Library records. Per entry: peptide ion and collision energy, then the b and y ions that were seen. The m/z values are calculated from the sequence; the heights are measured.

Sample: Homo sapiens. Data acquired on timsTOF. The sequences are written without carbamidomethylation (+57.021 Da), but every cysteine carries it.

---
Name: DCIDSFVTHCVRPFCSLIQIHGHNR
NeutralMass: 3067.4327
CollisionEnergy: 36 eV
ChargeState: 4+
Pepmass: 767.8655
peak_list:
  276.065: 100  # b2
  389.149: 97  # b3
  426.221: 70  # y3
  483.242: 68  # y4
  620.301: 84  # y5
  733.385: 53  # y6
  837.345: 34  # b7
  861.444: 11  # y7
  974.528: 63  # y8
  1047.963: 56  # b17++
  1225.077: 78  # b20++
  1334.550: 29  # b11

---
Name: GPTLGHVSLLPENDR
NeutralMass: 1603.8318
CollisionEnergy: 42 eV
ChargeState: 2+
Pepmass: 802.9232
peak_list:
  563.294: 93  # b6
  630.284: 60  # y5
  662.362: 100  # b7
  743.368: 59  # y6
  749.394: 52  # b8
  856.452: 61  # y7
  862.478: 31  # b9
  943.484: 57  # y8
  975.562: 23  # b10
  1042.553: 12  # y9
  1236.633: 40  # y11

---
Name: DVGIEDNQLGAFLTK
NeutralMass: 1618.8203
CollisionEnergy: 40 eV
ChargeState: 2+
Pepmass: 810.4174
peak_list:
  272.124: 72  # b3
  385.208: 82  # b4
  508.313: 26  # y4
  514.251: 29  # b5
  579.350: 51  # y5
  629.278: 68  # b6
  636.372: 100  # y6
  749.456: 83  # y7
  871.379: 62  # b8
  877.514: 92  # y8
  984.463: 58  # b9
  991.557: 86  # y9
  1106.584: 96  # y10
  1235.627: 76  # y11
  1259.590: 54  # b12
  1405.732: 12  # y13

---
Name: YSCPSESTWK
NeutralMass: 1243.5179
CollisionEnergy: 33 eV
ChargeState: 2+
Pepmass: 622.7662
peak_list:
  521.272: 25  # y4
  737.346: 18  # y6
  834.399: 100  # y7
  994.430: 27  # y8
  1081.462: 22  # y9

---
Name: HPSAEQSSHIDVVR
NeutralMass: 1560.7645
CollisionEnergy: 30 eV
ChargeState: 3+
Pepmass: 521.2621
peak_list:
  369.716: 69  # y6++
  373.256: 100  # y3
  393.188: 11  # b4
  481.210: 5  # b9++
  488.283: 16  # y4
  520.778: 34  # y9++
  522.231: 58  # b5
  585.299: 37  # y10++
  595.265: 41  # b11++
  601.367: 66  # y5
  620.818: 31  # y11++
  650.289: 54  # b6
  664.334: 71  # y12++
  712.860: 55  # y13++
  737.321: 43  # b7
  738.426: 62  # y6
  824.353: 63  # b8
  825.458: 20  # y7
  912.490: 30  # y8
  1040.548: 27  # y9
  1327.660: 14  # y12

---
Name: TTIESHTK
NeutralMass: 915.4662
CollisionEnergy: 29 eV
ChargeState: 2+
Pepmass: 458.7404
peak_list:
  248.160: 43  # y2
  385.219: 30  # y3
  472.251: 60  # y4
  601.294: 100  # y5
  669.320: 24  # b6
  714.378: 78  # y6
  815.426: 32  # y7

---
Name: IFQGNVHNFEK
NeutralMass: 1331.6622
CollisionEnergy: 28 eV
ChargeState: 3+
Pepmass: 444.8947
peak_list:
  387.201: 50  # y6++
  423.224: 59  # y3
  529.264: 65  # b9++
  537.267: 95  # y4
  610.296: 47  # y10++
  674.326: 100  # y5
  773.394: 40  # y6
  887.437: 58  # y7
  944.458: 54  # y8